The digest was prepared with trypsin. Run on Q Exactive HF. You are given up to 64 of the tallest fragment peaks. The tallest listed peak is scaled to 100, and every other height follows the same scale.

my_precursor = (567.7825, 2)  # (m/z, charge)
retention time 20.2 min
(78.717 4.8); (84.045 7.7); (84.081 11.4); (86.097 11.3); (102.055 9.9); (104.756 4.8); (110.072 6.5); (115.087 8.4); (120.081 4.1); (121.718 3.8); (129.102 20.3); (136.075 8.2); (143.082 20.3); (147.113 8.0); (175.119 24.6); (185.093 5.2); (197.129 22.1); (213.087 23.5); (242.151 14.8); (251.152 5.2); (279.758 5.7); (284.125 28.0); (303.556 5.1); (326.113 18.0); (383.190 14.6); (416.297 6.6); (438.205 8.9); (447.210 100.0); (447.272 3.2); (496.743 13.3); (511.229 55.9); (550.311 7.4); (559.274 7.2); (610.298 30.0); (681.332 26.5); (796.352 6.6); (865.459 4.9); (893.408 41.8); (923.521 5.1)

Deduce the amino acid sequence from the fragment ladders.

Since the precursor at m/z 567.7825 has charge 2+, its neutral mass is 1133.550 Da.

The y series goes from the C-terminus, and its starting value is water plus a proton (19.018):
y1 175.119: +156.101 = R
y2 326.113: +150.994 = C(+47.98)
y4 511.229: +185.116 = a gap, perhaps G + K
y5 610.298: +99.069 = V
y6 681.332: +71.034 = A
y8 893.408: +212.076 = a gap, perhaps D + P
From the last y ion to the whole peptide (MH+): 241.15 = a gap, perhaps L/I + Q

The b ladder begins at 1.007 (a proton) and is read from the N-terminus:
b2 143.082: +142.075 = tentatively A + A
b3 242.151: +99.069 = V

The steps fix {142.075}V{212.076}AV{185.116}C[Trioxidation]R, where a mass stands for residues that they leave open.

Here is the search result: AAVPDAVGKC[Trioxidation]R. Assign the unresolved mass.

- AA: calculated 142.074, observed 142.075
- PD: calculated 212.080, observed 212.076
- GK: calculated 185.116, observed 185.116
The peptide's calculated mass is 1133.550 Da.

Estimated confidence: 90%
Assigned peaks:
mz,ion
84.081,imm K-NH3
115.087,a2
143.082,b2
175.119,y1
185.093,int(PD-CO)
197.129,int(VP)
213.087,int(PD)
242.151,b3
284.125,int(PDA)
326.113,y2
383.190,int(AVPD)
438.205,y8-H2O²⁺
447.210,y8²⁺
496.743,y9²⁺
511.229,y4
559.274,p-NH3²⁺
610.298,y5
681.332,y6
893.408,y8